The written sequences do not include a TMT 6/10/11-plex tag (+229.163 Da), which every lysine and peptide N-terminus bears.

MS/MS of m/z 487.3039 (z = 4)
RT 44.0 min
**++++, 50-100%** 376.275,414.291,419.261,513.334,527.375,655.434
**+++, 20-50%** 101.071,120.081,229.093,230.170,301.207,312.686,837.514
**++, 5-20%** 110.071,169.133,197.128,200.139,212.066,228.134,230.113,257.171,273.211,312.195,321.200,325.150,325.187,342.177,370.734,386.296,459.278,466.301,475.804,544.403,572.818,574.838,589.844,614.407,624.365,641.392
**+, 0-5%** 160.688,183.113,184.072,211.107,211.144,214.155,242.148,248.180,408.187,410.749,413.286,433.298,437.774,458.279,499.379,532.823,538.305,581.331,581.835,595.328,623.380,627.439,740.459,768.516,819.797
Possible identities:
1. AILQLNNLPVQHK	confident
PTMs: only the fixed ones
Monoisotopic mass: 1945.1879 Da
Precursor error: -0.7 ppm
Intensity explained: 84%
Measured neutral mass: 1945.186 Da
Order taken from the database: none
Interpreted peaks: b(2) (414.291); b(3) (527.375); y(5)²⁺ (419.261); y(1) (376.275); b(4) (655.434); y(2) (513.334); y(5) (837.514); b(1) (301.207); Q immonium (101.071); intact tag (230.170); internal NN (229.093); y(3)-NH3²⁺ (312.686); y(3) (641.392); internal LN (228.134); internal PV (197.128); internal PV-CO (169.133); internal NLP (325.187); y(6)²⁺ (475.804); internal LNN (342.177); internal LN-CO (200.139); y(3)-NH3 (624.365); y(8)²⁺ (589.844); a(2) (386.296); H immonium (110.071); y(3)²⁺ (321.200); y(2)²⁺ (257.171); a(1) (273.211); y(4)²⁺ (370.734); y(4) (740.459); b(5) (768.516); y(8)-NH3²⁺ M+1 (581.835); y(5)-NH3²⁺ (410.749); a(3) (499.379); a(4) (627.439); internal LQ-CO (214.155); y(3)-H2O (623.380); internal LP (211.144); y(7)²⁺ (532.823); y(8)-NH3²⁺ (581.331); internal LQ (242.148)

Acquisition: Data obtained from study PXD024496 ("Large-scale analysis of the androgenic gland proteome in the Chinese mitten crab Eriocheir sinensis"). Organism of origin: Eriocheir sinensis. The digesting enzyme was trypsin. The instrument in this experiment was Q Exactive HF; ions were fragmented by HCD.